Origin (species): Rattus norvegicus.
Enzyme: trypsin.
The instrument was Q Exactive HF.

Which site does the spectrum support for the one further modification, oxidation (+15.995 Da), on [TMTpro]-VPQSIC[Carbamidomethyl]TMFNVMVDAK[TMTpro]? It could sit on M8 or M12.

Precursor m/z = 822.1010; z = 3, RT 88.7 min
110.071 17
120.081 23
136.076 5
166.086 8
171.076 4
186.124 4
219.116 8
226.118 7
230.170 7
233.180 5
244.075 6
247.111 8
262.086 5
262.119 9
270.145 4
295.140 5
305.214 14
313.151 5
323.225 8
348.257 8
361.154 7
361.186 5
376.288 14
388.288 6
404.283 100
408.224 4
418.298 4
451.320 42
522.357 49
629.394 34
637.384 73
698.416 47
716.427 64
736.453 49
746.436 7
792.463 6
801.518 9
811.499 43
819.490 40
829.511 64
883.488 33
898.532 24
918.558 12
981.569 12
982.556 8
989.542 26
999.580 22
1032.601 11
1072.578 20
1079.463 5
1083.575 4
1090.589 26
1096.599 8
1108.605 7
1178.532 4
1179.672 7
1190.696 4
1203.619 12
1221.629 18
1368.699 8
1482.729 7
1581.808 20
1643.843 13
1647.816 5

The modified site is M12, giving [TMTpro]-VPQSIC[Carbamidomethyl]TMFNVM[Oxidation]VDAK[TMTpro]. Localization to M12 is in line with y5 at 883.488, b8 at 1221.629 and b11 at 1581.808; localization to M8 is not.

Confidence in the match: secure, 99%
Explained peaks: 120.081 imm(F), 219.116 int(VM[Oxidation]-CO), 226.118 int(PQ), 244.075 int(C[Carbamidomethyl]T-H2O), 247.111 int(VM[Oxidation]), 262.086 int(C[Carbamidomethyl]T), 262.119 int(FN), 295.140 int(PQS-H2O), 305.214 cleaved tag, 313.151 int(PQS), 361.154 int(SIC[Carbamidomethyl]), 361.186 int(FNV), 376.288 a1, 404.283 b1, 451.320 y1, 522.357 y2, 629.394 b3, 637.384 y3, 698.416 b4-H2O, 716.427 b4, 736.453 y4, 801.518 a5, 811.499 b5-H2O, 819.490 y5-CH4SO, 829.511 b5, 883.488 y5, 918.558 y6-CH4SO, 982.556 y6, 989.542 b6, 1032.601 y7-CH4SO, 1072.578 b7-H2O, 1090.589 b7, 1096.599 y7, 1179.672 y8-CH4SO, 1203.619 b8-H2O, 1221.629 b8, 1368.699 b9, 1482.729 b10, 1581.808 b11